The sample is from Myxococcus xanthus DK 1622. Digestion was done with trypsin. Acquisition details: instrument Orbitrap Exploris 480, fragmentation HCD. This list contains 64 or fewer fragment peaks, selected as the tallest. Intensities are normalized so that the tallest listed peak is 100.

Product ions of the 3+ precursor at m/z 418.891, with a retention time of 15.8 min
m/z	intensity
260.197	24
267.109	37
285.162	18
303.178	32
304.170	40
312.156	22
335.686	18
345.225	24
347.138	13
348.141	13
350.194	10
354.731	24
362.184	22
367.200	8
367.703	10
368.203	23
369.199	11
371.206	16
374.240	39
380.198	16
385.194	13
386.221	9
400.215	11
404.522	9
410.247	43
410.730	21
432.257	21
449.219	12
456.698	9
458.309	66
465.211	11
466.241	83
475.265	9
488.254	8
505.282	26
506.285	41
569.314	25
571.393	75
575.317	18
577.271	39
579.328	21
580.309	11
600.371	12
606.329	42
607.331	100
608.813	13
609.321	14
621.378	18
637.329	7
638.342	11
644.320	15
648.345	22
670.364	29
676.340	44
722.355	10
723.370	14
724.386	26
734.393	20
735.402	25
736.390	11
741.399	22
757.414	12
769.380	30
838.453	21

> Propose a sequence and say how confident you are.
ERYQVIYGAR (very likely, 95%)

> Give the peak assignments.
303.178  y3
466.241  y4
579.328  y5
449.219  b3
577.271  b4
676.340  b5
648.345  a5